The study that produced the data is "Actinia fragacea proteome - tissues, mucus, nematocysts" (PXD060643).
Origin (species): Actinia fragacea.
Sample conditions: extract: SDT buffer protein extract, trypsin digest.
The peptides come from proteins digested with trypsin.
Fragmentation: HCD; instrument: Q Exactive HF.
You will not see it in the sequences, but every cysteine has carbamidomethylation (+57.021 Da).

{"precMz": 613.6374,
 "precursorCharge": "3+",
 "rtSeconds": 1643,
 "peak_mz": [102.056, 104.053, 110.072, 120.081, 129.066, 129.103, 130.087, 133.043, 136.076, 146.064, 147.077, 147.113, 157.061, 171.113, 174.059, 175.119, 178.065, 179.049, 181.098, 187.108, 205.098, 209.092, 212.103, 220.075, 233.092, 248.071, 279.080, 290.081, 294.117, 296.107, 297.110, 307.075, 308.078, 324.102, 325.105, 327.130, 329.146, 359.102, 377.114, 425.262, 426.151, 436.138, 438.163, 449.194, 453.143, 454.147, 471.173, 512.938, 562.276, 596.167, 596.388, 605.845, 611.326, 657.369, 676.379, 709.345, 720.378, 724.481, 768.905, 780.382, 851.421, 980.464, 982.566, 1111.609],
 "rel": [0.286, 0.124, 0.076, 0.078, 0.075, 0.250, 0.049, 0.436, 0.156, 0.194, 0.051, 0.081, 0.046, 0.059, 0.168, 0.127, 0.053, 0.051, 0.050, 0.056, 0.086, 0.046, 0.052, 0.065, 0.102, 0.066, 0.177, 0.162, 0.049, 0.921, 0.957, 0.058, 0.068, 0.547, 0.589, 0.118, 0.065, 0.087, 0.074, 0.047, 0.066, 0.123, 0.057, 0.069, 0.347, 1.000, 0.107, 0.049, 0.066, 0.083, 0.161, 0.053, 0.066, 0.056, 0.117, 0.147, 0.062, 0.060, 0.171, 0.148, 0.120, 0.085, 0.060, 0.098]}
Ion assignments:
mz,ion
147.11,y1
596.39,y5
724.48,y6
982.57,y8
1111.61,y9
605.85,y10^2+
720.38,y12^2+
768.91,y13^2+
512.94,y13^3+
174.06,b1
129.10,y1-H2O
130.09,y1-NH3
146.06,a1
102.06,imm E
104.05,imm M
Match: (+42.01)-MEPNDVEEEKPRPVK - 90%
Theoretical neutral mass: 1837.8880 Da; Intensity explained: 18%; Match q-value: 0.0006; From protein: Switch-associated protein 70-like (LOC116303334, A0A6P8IQN5); Location: 1-15; Precursor neutral mass: 1837.890 Da